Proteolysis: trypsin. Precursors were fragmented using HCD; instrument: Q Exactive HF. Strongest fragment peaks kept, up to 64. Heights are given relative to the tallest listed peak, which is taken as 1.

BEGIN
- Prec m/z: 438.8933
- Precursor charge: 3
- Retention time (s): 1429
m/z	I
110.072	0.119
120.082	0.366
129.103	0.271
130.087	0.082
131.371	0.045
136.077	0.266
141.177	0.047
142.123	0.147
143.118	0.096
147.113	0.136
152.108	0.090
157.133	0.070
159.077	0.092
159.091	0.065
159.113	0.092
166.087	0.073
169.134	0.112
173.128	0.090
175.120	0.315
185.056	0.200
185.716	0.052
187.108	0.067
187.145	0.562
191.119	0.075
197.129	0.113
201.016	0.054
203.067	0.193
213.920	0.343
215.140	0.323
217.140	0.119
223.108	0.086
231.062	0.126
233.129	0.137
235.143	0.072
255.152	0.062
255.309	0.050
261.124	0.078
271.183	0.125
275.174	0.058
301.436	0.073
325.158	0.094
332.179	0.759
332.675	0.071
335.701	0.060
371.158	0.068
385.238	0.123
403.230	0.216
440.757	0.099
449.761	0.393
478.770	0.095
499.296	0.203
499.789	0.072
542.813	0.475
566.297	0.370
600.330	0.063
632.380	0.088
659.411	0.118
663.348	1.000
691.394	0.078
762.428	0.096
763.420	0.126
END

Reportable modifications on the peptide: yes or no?
No, none to report.

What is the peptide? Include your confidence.
DDSVEVEIRPR (prob. 0.99)

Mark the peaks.
175.120 [y1+]; 203.067 [a2+]; 231.062 [b2+]; 271.183 [y4++]; 385.238 [y6++]; 440.757 [y7-H2O++]; 449.761 [y7++]; 499.296 [y8++]; 542.813 [y9++]; 600.330 [y10++]

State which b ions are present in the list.
b2.

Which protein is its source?
Dolichyl-diphosphooligosaccharide--protein glycosyltransferase subunit 1 (rpn1, Q8AYB9), residues 300 to 310.